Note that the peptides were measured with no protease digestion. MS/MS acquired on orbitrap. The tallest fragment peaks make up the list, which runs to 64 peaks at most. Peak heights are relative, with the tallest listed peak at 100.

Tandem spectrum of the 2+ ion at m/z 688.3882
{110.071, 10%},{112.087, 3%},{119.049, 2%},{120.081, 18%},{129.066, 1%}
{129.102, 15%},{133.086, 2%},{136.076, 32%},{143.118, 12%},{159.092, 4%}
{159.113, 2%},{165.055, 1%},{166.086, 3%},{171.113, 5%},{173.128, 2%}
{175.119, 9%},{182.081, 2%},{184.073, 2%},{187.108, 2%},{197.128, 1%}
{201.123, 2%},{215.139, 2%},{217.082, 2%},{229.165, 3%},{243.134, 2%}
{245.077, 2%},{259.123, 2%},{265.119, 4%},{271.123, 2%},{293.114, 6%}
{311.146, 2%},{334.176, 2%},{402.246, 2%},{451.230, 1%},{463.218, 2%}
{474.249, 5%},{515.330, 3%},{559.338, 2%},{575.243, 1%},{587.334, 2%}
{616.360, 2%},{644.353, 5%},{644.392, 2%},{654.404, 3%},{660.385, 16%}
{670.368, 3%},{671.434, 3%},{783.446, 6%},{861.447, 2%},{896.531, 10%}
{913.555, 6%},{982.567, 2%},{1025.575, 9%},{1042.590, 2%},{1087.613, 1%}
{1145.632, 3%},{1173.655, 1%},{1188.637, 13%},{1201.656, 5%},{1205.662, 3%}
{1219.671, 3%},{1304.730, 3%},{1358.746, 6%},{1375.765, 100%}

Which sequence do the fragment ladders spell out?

Precursor m/z 688.3882, charge 2+, neutral mass 1374.762 Da.

y ladder as read from the C-terminus, with water plus a proton (19.018) as the base:
y1 175.119: +156.101 = R
y3 402.246: +227.127 = tentatively A + R, or L/I + N, or Q + V, order unknown
y4 515.330: +113.084 = L/I
y5 671.434: +156.104 = R
y7 913.555: +242.121 = tentatively E + L/I, or K + N, or N + Q, order unknown
y8 1042.590: +129.035 = E
y9 1205.662: +163.072 = Y
y10 1304.730: +99.068 = V
From the last y ion to the intact peptide (MH+): 71.04 = A

b series, N-terminal end first, starting from the mass of a proton (1.007):
b2 171.113: +170.106 = tentatively A + V, or G + L/I, order unknown
b3 334.176: +163.063 = Y
b4 463.218: +129.042 = E
b(n) 861.447: +398.229 = an unread stretch
b(n) 1087.613: +226.166 = tentatively L/I + L/I
b(n) 1201.656: +114.043 = N
Final b -> MH+ less water: 156.10 = R

The complement of y 402.246 lies 113.08 from b 1087.613: L/I

So far the sequence reads AVYE[242.121]RLLNR, with masses in place of the unread parts. Each L may be isoleucine.

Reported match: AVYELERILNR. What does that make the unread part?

- LE: calculated 242.127, observed 242.121
Its calculated mass is 1374.762 Da, and the precursor gives 1374.762.

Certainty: very strong, 99%
Assignments:
- y1, 175.119
- y3, 402.246
- y4, 515.330
- y5, 671.434
- y7, 913.555
- y8, 1042.590
- y9, 1205.662
- y10, 1304.730
- b2, 171.113
- b3, 334.176
- b4, 463.218
- b7, 861.447
- b9, 1087.613
- b10, 1201.656
- y5-NH3, 654.404
- y6-NH3, 783.446
- y7-NH3, 896.531
- y8-NH3, 1025.575
- y9-NH3, 1188.637
- y10-NH3²⁺, 644.353
- a2, 143.118
- a10, 1173.655
- parent, 1375.765
- immonium R-NH3, 112.087
- immonium Y, 136.076